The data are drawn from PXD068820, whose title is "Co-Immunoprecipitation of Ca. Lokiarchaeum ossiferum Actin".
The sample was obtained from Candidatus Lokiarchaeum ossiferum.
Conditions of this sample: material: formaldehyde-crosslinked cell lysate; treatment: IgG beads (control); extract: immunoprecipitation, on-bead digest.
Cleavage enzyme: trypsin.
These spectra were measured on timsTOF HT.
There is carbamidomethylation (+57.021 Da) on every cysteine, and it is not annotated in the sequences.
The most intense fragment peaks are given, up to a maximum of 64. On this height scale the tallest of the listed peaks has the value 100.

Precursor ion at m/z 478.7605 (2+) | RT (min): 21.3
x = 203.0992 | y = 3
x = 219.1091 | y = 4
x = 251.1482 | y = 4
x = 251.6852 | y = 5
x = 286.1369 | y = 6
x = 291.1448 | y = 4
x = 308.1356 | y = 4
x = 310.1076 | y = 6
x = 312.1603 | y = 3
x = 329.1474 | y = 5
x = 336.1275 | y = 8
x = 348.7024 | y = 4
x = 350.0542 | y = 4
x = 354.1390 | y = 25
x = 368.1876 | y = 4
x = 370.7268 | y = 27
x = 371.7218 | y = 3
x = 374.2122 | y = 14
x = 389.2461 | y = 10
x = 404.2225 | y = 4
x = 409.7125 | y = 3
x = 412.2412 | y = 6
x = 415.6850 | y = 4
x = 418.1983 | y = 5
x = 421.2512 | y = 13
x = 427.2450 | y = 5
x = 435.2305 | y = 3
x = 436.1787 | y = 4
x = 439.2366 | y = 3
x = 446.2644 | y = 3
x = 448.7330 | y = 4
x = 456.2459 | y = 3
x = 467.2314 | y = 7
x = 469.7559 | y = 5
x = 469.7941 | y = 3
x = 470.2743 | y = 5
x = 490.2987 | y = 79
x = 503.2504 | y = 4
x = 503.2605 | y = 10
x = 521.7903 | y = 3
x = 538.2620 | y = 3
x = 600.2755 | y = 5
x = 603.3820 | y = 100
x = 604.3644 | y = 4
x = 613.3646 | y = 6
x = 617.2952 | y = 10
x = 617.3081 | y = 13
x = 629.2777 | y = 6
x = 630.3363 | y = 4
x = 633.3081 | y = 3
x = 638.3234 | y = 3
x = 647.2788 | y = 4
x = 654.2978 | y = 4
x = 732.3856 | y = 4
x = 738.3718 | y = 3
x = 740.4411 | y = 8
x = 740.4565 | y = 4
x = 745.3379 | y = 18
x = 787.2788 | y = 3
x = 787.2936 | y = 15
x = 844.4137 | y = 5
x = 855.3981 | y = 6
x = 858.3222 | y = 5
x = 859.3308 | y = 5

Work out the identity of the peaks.
y(3) +TIR at 389.2461, y(4) +T at 490.2987, y(5) +I at 603.3820, y(6) +H at 740.4411, y(6)++ at 370.7268, y(7)++ +T at 421.2512, b(3) +DTH at 354.1390, b(4) +I at 467.2314, y(7)-H2O++ at 412.2412, b(3)-H2O at 336.1275, precursor-H2O++ at 469.7559, int(HI) at 251.1482

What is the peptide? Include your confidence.
DTHITTIR (near certain, 99%)

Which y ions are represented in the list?
y3, y4, y5, y6 and y7.

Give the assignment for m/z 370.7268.
The identity of the m/z 370.7268 peak is y(6)++: the last 6 residues (HITTIR), charge 2+.

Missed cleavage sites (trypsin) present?
No missed sites.

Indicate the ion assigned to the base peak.
m/z 603.3820 is due to y(5), that is, the last 5 residues (ITTIR), charge 1+.